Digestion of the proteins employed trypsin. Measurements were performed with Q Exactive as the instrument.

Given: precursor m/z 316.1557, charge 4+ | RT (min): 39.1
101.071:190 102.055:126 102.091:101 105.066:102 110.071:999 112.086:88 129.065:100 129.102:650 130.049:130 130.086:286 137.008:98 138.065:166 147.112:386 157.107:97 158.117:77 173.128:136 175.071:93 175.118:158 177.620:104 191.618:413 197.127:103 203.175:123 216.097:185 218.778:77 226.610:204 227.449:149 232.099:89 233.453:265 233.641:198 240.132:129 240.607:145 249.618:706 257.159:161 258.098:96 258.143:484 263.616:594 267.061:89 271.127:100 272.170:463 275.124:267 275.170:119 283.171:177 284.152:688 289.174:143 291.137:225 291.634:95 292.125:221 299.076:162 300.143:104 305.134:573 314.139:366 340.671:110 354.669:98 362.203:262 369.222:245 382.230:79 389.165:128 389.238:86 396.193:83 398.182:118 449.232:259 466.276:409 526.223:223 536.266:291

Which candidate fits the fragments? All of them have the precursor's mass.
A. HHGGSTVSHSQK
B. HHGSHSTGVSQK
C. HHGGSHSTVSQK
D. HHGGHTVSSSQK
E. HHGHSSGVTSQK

D

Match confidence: 0.99
What each peak is: 147.112 is y1, 275.170 is y2, 362.203 is y3, 449.232 is y4, 536.266 is y5, 275.124 is b2, 138.065 is b2++, 389.165 is b4, 526.223 is b5, 263.616 is b5++, 314.139 is b6++, 129.102 is y1-H2O, 130.086 is y1-NH3, 257.159 is y2-H2O, 258.143 is y2-NH3, 305.134 is b6-H2O++, 354.669 is b7-H2O++, 398.182 is b8-H2O++, 101.071 is imm(Q), 110.071 is imm(H)